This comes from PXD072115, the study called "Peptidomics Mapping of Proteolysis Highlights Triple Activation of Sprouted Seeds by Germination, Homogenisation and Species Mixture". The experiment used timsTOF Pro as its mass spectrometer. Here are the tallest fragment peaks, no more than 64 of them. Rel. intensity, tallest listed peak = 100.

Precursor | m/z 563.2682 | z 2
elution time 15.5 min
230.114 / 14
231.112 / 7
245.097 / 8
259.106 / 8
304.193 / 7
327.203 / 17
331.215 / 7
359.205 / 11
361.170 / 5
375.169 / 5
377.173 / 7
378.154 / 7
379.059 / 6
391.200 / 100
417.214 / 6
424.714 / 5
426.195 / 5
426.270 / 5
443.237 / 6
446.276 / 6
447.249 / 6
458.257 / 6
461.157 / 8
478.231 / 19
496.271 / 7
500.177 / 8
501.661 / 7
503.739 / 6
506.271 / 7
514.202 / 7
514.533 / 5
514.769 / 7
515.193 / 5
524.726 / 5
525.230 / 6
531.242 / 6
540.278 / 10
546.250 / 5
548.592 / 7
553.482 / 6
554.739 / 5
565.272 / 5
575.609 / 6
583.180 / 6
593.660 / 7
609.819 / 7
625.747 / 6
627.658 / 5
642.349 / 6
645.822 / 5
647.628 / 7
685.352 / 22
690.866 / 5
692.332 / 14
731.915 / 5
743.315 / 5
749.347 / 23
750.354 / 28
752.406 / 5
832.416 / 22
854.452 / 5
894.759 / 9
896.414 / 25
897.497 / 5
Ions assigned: 391.20 y3 +PM(ox)K; 692.33 y6 +SDV; 749.35 y7 +G; 896.41 y8 +F; 230.11 b2 +TQ; 327.20 y3-CH4SO; 426.27 y4-CH4SO; 685.35 y7-CH4SO; 832.42 y8-CH4SO; 503.74 y9-H2O++
Candidate peptides:
* TQFGSDVPM(ox)K: 85%
Molecular formula: C48H76N12O17S | Calculated mass: 1124.5172 Da | Intensity explained: 40% | Backbone bonds with an ion: 4 of 9 | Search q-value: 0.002 | Protein match: NADPH-dependent aldehyde reductase 1, chloroplastic-like (LOC101506833, A0A1S2XVM2) | Species: Cicer arietinum | Neutral mass: 1124.522 Da | Cleavage: one end was not made by the enzyme | Order taken from the database: T1-Q2, S5-V7, P8-K10